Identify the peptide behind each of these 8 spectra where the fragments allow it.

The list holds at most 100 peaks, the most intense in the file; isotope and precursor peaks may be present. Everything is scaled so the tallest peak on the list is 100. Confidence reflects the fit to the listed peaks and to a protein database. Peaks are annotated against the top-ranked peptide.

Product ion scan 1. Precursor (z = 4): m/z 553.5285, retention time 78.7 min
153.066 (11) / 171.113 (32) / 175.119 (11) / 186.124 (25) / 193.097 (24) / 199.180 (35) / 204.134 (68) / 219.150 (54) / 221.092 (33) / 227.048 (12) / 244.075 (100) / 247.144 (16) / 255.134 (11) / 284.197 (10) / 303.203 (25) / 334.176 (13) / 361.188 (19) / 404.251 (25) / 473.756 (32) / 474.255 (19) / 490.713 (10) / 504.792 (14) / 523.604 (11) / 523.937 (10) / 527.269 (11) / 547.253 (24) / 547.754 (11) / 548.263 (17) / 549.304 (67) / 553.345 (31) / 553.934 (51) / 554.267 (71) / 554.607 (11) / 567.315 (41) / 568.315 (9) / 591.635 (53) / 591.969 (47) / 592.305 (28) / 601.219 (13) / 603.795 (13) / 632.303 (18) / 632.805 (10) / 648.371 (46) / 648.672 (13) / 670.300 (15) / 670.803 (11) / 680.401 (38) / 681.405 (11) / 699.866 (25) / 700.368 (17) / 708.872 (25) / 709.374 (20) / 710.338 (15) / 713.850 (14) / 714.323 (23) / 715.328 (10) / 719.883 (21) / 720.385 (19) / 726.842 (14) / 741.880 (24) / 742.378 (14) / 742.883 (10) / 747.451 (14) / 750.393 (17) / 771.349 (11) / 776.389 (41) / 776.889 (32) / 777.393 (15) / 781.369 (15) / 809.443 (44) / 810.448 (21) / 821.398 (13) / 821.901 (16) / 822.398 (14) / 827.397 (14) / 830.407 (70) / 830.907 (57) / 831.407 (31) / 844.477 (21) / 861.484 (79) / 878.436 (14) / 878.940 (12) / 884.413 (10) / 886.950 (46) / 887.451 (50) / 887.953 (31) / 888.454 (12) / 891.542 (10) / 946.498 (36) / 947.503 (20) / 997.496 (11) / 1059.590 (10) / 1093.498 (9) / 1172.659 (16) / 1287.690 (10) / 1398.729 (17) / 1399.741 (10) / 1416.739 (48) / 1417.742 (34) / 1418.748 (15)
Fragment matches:
204.13 y2
549.30 y5-H2O
1416.74 y12
809.44 y7
567.32 y5
680.40 y6
946.50 y8
1417.74 y12 13C
221.09 b2
473.76 y8++
404.25 y4
303.20 y3
186.12 y2-H2O
699.87 y12-H2O++
708.87 y12++
193.10 a2
810.45 y7 13C
709.37 y12++ 13C
947.50 y8 13C
474.26 y8++ 13C
700.37 y12-H2O++ 13C
1398.73 y12-H2O
1172.66 y10
1418.75 y12 13C2
334.18 b3
681.41 y6 13C
1399.74 y12-H2O 13C
284.20 internal-GII
1059.59 y9
1287.69 y11
568.32 y5 13C
Peptide candidates:
#1 YGIIC[Carbamidomethyl]M[Carbamidomethyl]EDLIHEIYTVGK - possible, 60%

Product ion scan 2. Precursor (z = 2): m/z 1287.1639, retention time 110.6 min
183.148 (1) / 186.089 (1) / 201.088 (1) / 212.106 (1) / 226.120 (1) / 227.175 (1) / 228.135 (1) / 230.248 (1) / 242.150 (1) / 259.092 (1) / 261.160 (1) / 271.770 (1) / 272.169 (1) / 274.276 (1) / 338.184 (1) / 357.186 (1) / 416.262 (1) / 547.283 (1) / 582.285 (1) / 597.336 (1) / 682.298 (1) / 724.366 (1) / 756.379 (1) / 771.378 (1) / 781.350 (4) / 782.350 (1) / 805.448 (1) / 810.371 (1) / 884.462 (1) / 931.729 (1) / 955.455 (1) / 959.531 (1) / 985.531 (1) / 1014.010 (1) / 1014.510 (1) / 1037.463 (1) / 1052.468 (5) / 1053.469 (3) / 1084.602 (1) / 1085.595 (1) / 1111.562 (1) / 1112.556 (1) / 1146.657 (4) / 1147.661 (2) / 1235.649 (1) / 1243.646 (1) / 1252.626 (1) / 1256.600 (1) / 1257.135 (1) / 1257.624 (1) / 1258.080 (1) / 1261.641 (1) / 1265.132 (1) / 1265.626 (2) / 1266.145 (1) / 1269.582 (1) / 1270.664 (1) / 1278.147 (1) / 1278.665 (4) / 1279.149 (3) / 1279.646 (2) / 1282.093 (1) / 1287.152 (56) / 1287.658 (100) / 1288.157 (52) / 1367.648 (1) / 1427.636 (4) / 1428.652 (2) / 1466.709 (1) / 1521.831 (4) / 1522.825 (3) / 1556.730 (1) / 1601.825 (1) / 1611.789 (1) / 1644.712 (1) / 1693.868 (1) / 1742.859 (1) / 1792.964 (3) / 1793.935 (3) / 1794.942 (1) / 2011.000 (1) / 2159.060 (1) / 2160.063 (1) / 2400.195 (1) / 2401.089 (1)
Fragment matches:
1287.66 p++ 13C
1287.15 p++
1288.16 p++ 13C2
1052.47 b10
781.35 b7
1427.64 b13
1521.83 y12
1146.66 y9
1522.83 y12 13C
1792.96 y15
1053.47 b10 13C
1147.66 y9 13C
1243.65 y10-H2O
1278.15 p-H2O++
782.35 b7 13C
2011.00 b18-H2O
1693.87 y14
1014.51 y17++ 13C
416.26 y3
1112.56 y19-NH3++
1014.01 y17++
261.16 internal-FL
805.45 y6
186.09 b2
242.15 internal-LQ
547.28 b5
Peptide candidates:
#1 ANFTLPDVGDFLDEVLFIELQR with a sodium ion in place of a proton (+21.982 Da); the site is not settled - possible, 40%

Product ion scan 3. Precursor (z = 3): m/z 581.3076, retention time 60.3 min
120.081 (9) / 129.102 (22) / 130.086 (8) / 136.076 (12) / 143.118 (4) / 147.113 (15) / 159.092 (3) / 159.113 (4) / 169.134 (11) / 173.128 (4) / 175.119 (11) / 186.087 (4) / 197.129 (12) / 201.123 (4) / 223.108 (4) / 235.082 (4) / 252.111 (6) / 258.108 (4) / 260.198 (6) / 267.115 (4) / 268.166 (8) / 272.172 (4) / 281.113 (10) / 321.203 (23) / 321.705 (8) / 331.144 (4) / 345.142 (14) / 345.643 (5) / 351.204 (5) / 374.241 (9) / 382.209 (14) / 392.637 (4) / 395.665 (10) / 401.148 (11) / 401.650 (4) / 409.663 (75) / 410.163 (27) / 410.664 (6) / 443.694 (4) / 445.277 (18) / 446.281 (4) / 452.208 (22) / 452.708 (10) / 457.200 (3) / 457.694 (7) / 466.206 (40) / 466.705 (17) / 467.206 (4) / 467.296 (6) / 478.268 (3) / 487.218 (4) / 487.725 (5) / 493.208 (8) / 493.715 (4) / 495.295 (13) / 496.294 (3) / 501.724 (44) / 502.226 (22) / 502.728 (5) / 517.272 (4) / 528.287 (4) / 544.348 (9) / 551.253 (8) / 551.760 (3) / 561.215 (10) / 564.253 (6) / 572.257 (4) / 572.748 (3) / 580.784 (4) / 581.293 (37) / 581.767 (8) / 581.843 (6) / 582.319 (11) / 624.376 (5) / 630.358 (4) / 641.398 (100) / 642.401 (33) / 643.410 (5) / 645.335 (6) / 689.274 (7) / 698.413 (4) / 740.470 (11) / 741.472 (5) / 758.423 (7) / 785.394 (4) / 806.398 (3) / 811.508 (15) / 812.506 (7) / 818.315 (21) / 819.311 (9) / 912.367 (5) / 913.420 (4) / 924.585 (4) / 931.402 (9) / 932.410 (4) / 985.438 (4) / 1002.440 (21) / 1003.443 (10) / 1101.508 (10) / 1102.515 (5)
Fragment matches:
641.40 y6
409.66 b6++
501.72 b8++
466.21 b7++
642.40 y6 13C
410.16 b6++ 13C
321.20 y6++
502.23 b8++ 13C
129.10 y1-H2O
1002.44 b8
818.32 b6
445.28 y4
466.71 b7++ 13C
147.11 y1
811.51 y8
345.14 b5++
382.21 internal-PVAN
495.30 internal-PVANL
197.13 internal-VP
740.47 y7
169.13 internal-VP-CO
401.15 b6-NH3++
281.11 b4++
561.22 b4
1003.44 b8 13C
1101.51 b9
544.35 y5
819.31 b6 13C
931.40 b7
374.24 y3
551.25 b9++
321.71 y6++ 13C
493.21 b8-NH3++
130.09 y1-NH3
268.17 internal-AVP
457.69 b7-NH3++
689.27 b5
812.51 y8 13C
252.11 b2
410.66 b6++ 13C2
260.20 y2
1102.52 b9 13C
643.41 y6 13C2
502.73 b8++ 13C2
741.47 y7 13C
624.38 y6-NH3
345.64 b5++ 13C
446.28 y4 13C
467.21 b7++ 13C2
235.08 b2-NH3
401.65 b6-NH3++ 13C
924.59 y9
258.11 internal-QE
186.09 internal-AN
932.41 b7 13C
457.20 b7-H2O++
551.76 b9++ 13C
496.29 internal-PVANL 13C
Peptide candidates:
#1 NHDH[Carbamidomethyl]QEIAVPVANLK - possible, 60%
#2 NHD[Carbamidomethyl]HQEIAVPVANLK - unlikely, 15%

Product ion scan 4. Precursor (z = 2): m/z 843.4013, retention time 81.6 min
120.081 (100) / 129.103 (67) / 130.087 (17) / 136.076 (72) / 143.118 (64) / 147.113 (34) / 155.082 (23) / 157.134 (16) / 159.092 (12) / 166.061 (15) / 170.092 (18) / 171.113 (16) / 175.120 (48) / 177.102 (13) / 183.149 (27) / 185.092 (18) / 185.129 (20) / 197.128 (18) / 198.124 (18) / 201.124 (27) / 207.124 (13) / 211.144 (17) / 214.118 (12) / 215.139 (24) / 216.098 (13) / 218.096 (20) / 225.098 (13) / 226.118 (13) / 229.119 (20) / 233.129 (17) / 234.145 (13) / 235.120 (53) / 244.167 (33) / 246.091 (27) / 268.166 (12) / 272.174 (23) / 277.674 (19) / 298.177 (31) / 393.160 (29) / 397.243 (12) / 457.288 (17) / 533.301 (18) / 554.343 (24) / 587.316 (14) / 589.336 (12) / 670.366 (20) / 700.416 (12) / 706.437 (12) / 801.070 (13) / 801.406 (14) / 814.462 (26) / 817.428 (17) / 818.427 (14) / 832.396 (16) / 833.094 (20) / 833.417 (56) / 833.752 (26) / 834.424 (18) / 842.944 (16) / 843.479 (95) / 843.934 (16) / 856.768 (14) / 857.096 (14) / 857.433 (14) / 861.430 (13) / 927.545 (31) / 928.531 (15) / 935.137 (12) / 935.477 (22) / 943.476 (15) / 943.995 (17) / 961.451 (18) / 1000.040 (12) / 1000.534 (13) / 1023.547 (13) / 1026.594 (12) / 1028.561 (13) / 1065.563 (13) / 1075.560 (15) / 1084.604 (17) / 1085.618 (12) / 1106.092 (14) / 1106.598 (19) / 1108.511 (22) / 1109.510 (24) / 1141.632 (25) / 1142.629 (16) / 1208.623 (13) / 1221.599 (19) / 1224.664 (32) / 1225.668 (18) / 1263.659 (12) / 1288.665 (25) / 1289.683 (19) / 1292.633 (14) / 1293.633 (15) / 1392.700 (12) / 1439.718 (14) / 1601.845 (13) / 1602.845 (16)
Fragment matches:
120.08 Imm-F
136.08 Imm-Y
129.10 y1-H2O
147.11 y1
393.16 b3
246.09 b2
1109.51 y9 13C
1108.51 y9
218.10 a2
1221.60 y10
961.45 y8
130.09 y1-NH3
832.40 y7
1293.63 y11 13C
1439.72 y12
1292.63 y11
Peptide candidates:
#1 NMFALFEYNGHVDK as its M+1 isotope - probable, 85%
Explained intensity: 23% | Backbone bonds with an ion: 7 of 13

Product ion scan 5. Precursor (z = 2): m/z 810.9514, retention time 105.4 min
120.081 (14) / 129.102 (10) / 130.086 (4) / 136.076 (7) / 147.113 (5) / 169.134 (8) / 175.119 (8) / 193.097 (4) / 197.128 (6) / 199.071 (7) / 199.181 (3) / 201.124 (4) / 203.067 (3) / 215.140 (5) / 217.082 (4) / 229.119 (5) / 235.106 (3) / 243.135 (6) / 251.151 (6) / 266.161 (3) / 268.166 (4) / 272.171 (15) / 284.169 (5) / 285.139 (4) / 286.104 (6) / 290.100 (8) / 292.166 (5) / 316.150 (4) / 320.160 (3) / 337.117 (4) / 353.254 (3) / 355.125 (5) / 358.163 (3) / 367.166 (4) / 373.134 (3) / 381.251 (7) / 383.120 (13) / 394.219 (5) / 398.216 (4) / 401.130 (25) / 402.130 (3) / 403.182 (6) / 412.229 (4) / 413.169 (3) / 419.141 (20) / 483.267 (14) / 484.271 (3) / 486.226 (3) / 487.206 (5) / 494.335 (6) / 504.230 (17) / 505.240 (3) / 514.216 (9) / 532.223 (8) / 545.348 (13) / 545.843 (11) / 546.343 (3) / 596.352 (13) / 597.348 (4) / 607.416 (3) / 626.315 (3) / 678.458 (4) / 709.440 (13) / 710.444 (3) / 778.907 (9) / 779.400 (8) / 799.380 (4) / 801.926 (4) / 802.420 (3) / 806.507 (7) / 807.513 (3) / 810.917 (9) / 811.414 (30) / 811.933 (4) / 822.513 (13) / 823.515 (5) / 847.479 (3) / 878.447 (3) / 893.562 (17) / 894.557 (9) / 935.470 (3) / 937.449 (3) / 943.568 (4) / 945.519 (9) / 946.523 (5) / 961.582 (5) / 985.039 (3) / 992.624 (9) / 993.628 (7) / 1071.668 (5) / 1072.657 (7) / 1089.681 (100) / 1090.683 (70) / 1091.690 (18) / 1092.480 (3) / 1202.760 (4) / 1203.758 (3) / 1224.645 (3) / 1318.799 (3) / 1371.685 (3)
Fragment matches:
1089.68 y10
1090.68 y10 13C
401.13 b4-H2O
419.14 b4
1091.69 y10 13C2
893.56 y8
504.23 a5
483.27 y4
822.51 y7
596.35 y5
545.35 y10++
709.44 y6
129.10 y1-H2O
514.22 b5-H2O
992.62 y9
290.10 internal-SSD
169.13 internal-PV-CO
532.22 b5
381.25 internal-LPVA
993.63 y9 13C
199.07 b2-H2O
1072.66 y10-NH3
494.34 internal-PVALL
286.10 b3-H2O
403.18 internal-SSDL
197.13 internal-PV
147.11 y1
823.52 y7 13C
229.12 internal-DL
284.17 y2
394.22 y3-H2O
268.17 internal-PVA
1202.76 y11
799.38 b8
201.12 internal-DL-CO
316.15 internal-SDL
217.08 b2
130.09 y1-NH3
412.23 y3
203.07 internal-SD
710.44 y6 13C
1203.76 y11 13C
484.27 y4 13C
607.42 internal-PVALLL
266.16 y2-H2O
402.13 b4-H2O 13C
Peptide candidates:
#1 ESSDLPVALLLAQHK - confident, 99%
Explained intensity: 63% | Backbone bonds with an ion: 12 of 14

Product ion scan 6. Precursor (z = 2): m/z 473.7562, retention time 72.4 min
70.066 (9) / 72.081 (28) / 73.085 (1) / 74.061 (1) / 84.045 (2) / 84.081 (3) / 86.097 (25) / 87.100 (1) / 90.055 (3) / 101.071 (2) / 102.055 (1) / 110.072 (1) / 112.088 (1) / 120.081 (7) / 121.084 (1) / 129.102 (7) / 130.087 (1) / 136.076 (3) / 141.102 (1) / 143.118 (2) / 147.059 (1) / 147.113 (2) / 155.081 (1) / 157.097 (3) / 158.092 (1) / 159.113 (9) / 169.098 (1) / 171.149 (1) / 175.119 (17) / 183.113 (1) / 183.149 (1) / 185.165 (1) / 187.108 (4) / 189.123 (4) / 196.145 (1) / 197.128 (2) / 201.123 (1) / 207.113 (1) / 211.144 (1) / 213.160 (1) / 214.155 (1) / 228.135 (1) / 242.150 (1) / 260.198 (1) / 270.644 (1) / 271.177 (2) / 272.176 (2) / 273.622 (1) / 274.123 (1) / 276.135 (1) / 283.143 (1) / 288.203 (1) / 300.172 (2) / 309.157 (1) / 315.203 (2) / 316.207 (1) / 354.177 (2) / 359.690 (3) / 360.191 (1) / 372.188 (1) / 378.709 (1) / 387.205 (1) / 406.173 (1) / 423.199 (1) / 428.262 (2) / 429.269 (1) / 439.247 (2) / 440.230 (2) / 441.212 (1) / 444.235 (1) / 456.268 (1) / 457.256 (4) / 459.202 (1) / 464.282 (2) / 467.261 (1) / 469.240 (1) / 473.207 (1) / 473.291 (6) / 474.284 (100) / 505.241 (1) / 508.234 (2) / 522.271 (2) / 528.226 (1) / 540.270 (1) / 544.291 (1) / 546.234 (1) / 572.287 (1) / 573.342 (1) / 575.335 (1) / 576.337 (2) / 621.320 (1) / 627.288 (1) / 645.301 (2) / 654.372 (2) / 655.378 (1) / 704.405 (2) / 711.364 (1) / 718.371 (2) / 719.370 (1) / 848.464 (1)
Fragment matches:
72.08 Imm-V
86.10 Imm-L/I
159.11 a2
189.12 y2
187.11 b2
90.06 y1
354.18 b5-H2O
645.30 b7
87.10 Imm-L/I 13C
546.23 b6
169.10 b2-H2O
627.29 b7-H2O
528.23 b6-H2O
283.14 b4-H2O
73.09 Imm-V 13C
372.19 b5
387.21 internal-C[Propionamide]VL
Peptide candidates:
#1 SVGGAC[Propionamide]VLVA - likely, 75%

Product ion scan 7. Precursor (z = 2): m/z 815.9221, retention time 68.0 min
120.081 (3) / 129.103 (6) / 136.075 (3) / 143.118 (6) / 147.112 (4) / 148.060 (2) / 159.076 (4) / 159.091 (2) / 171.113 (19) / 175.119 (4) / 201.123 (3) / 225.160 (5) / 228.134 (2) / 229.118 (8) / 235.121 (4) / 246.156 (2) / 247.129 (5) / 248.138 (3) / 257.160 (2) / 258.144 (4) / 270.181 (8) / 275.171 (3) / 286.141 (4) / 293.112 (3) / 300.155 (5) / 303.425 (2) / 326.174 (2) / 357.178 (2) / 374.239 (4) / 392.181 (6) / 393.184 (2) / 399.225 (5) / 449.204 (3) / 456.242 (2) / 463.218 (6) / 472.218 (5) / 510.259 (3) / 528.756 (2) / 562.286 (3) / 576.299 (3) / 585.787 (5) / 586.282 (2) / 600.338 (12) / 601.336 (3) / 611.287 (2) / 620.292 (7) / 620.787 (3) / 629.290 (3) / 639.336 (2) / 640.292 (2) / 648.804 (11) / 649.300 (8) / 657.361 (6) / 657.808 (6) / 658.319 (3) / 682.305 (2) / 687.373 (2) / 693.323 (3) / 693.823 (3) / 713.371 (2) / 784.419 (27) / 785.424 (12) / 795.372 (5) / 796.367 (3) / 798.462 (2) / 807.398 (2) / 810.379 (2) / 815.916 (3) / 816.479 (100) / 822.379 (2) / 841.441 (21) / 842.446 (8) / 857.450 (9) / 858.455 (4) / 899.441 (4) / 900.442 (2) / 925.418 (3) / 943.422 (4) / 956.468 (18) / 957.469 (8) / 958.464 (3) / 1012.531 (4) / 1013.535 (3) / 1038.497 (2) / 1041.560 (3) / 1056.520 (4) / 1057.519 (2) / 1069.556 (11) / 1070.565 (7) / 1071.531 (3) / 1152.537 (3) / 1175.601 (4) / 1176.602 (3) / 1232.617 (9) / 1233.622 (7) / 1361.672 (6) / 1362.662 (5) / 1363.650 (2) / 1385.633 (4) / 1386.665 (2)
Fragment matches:
784.42 y7
171.11 b2
956.47 y8
785.42 y7 13C
600.34 y5
1069.56 y9
1232.62 y10
957.47 y8 13C
270.18 b3
1070.57 y9 13C
1233.62 y10 13C
657.36 b6-H2O
1361.67 y11
392.18 internal-VEY
129.10 y1-H2O
143.12 a2
463.22 internal-AVEY
300.16 internal-AVE
399.23 b4
258.14 y2-NH3
147.11 y1
374.24 y3
815.92 p++
449.20 internal-YLD[Carbamidomethyl]
601.34 y5 13C
562.29 b5
275.17 y2
136.08 Imm-Y
958.46 y8 13C2
510.26 internal-PSPEV
357.18 internal-EVQ
687.37 y6
257.16 y2-H2O
393.18 internal-VEY 13C
807.40 p-NH3++
Peptide candidates:
#1 VAVEYLD[Carbamidomethyl]PSPEVQK - likely, 70%

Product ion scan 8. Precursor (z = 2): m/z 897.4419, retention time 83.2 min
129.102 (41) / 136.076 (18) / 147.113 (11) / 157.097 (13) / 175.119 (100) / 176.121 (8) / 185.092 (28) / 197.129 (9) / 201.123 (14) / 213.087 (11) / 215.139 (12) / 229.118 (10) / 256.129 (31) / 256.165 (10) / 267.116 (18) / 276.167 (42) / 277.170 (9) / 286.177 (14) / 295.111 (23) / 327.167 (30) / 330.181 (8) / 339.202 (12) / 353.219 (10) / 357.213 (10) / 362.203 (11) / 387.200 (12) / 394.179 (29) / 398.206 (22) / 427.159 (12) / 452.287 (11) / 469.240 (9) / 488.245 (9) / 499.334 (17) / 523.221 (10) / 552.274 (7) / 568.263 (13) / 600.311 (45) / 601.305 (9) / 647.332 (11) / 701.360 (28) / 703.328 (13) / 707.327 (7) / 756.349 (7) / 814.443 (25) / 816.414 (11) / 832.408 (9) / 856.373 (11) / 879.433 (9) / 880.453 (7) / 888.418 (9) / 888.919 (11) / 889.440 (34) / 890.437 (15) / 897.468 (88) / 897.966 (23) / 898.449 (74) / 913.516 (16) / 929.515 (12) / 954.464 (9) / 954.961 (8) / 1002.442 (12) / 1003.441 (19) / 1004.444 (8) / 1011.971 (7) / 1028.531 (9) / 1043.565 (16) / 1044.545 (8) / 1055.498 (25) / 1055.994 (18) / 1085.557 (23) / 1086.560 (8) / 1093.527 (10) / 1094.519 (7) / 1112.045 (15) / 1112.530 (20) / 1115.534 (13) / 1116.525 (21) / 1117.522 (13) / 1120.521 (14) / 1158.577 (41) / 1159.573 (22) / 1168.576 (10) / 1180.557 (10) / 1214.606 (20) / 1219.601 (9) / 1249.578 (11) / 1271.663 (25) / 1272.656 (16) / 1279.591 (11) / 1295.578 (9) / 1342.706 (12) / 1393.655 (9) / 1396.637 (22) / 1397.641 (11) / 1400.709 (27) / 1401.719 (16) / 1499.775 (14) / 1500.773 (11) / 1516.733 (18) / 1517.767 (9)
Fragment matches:
175.12 y1
1158.58 y10
394.18 b3
1400.71 y12
1271.66 y11
295.11 b2
1159.57 y10 13C
267.12 a2
1401.72 y12 13C
1043.57 y9
1272.66 y11 13C
1499.78 y13
703.33 y6
387.20 y3
929.52 y8
1500.77 y13 13C
888.92 p-NH3++
816.41 y7
523.22 b4
488.25 y4
176.12 y1 13C
330.18 b3-CH4SO
Peptide candidates:
#1 M[Oxidation]FVELN[Deamidated]NLLNTTPDR - likely, 65%
#2 M[Oxidation]FVELNN[Deamidated]LLNTTPDR - unlikely, 30%

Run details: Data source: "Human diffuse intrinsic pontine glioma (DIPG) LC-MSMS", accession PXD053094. The sample was obtained from Homo sapiens. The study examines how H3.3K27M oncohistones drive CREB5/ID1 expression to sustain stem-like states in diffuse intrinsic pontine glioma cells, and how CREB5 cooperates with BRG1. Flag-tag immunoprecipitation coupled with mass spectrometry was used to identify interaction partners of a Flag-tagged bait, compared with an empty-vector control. Sample conditions: material: anti-Flag immunoprecipitate from whole-cell lysate; extract: Flag affinity pull-down, SDS-PAGE gel bands. Protease: trypsin. The spectra come from Q Exactive HF, and fragmentation was by HCD.